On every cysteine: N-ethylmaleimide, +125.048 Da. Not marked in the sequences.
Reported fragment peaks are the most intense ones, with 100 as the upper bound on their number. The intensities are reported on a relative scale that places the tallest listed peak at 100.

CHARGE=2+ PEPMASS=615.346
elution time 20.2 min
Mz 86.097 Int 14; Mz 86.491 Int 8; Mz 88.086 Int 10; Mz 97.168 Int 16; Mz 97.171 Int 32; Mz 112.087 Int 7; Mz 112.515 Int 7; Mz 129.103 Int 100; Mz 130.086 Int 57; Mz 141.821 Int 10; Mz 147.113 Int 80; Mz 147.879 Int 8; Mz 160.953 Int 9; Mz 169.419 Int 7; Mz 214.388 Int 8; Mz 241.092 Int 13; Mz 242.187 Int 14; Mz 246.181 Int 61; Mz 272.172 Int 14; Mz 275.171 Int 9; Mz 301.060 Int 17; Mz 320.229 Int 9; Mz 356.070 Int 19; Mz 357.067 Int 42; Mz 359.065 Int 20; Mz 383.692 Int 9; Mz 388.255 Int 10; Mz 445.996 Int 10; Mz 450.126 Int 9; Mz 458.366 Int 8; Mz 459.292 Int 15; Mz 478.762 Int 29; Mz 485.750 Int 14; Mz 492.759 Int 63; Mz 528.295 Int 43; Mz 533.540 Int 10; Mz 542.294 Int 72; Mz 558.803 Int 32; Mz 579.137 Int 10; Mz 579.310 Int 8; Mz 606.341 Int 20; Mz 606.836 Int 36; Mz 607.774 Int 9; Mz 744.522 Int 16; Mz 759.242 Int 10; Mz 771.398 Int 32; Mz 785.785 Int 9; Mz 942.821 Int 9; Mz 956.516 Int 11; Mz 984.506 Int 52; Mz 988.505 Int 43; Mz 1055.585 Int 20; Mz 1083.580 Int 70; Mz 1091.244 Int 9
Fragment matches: 147.11: y1+ +K, 246.18: y2+ +V, 459.29: y4+ +NV, 988.51: y8+, 558.80: y9++ +K, 242.19: b2+ +LK, 771.40: b6+, 984.51: b8+ +NV, 492.76: b8++, 1083.58: b9+ +V, 542.29: b9++, 129.10: y1-H2O+, 130.09: y1-NH3+, 485.75: y8-H2O++, 956.52: a8+, 1055.59: a9+, 606.34: precursor-H2O++, 606.84: precursor-NH3++, 86.10: immonium L/I, 112.09: immonium R-NH3
Peptide candidates:
* LKEERDNVVK (firm)
Modified residues: none | Monoisotopic mass: 1228.6776 Da | Bond coverage: 5 of 9 | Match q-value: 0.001 | From protein: Dynein heavy chain, cytoplasmic (Dhc64C, P37276) | Taxon: Drosophila melanogaster

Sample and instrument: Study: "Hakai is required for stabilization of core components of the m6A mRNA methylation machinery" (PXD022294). Species of origin: Drosophila melanogaster. Sample conditions: strain: S2R+; material: cells; genotype: control knockdown (lacZ dsRNA). For digestion, trypsin was used. Which instrument and fragmentation? Q Exactive Plus and HCD.